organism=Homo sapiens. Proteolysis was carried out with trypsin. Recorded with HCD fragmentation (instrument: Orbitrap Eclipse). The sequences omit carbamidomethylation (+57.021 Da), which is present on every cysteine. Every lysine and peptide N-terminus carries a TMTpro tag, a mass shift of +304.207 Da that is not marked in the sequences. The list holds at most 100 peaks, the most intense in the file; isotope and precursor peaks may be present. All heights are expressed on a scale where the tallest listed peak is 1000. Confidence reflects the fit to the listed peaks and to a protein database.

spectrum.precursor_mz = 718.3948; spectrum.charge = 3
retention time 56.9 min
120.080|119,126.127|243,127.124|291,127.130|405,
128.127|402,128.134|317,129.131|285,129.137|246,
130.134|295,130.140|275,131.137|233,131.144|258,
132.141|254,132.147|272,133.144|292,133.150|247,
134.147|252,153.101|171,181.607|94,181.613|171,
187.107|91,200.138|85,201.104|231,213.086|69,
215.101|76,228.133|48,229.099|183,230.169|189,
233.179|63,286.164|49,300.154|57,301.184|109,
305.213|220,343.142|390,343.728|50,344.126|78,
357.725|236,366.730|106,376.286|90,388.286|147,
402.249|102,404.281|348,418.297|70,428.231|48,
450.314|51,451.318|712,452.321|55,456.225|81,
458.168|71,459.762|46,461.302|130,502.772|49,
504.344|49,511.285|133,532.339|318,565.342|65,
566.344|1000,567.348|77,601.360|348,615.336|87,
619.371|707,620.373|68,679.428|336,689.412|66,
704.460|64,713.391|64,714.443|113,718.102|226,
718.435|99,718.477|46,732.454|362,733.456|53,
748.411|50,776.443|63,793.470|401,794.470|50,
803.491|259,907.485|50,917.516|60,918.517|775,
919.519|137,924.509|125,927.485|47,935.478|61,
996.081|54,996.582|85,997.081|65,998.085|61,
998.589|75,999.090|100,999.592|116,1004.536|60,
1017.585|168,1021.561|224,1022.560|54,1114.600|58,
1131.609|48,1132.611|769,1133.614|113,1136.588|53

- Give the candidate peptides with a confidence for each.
  VGASLADVDPMNIDK
Match probability: 0.99

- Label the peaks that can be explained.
  451.32	y1
566.34	y2
679.43	y3
793.47	y4
924.51	y5
1021.56	y6
511.29	y6^2
1136.59	y7
404.28	b1
461.30	b2
532.34	b3
619.37	b4
732.45	b5
803.49	b6
918.52	b7
1017.59	b8
1132.61	b9
776.44	y4-NH3
907.49	y5-NH3
1004.54	y6-NH3
502.77	y6-NH3^2
601.36	b4-H2O
714.44	b5-H2O
1114.60	b9-H2O
376.29	a1
504.34	a3
704.46	a5
187.11	internal DV-CO
200.14	internal NI-CO
201.10	internal PM-CO
213.09	internal DP
215.10	internal DV
228.13	internal NI
229.10	internal PM
300.15	internal LAD
343.14	internal PMN
344.13	internal DPM
456.23	internal PMNI
458.17	internal DPMN
305.21	whole tag
126.13	reporter
127.12	reporter
127.13	reporter
128.13	reporter
128.13	reporter
129.13	reporter
129.14	reporter
130.13	reporter
130.14	reporter
131.14	reporter
131.14	reporter
132.14	reporter
132.15	reporter
133.14	reporter
133.15	reporter
134.15	reporter
452.32	y1 M+1
567.35	y2 M+1
620.37	b4 M+1
733.46	b5 M+1
794.47	y4 M+1
919.52	b7 M+1
1022.56	y6 M+1
1133.61	b9 M+1

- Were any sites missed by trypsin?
  No missed sites.

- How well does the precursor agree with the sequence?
  Expected m/z 718.3971; deviation -3.2 ppm.

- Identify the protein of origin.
  ATPase family AAA domain-containing protein 2B (ATAD2B, Q9ULI0), residues 381 to 395.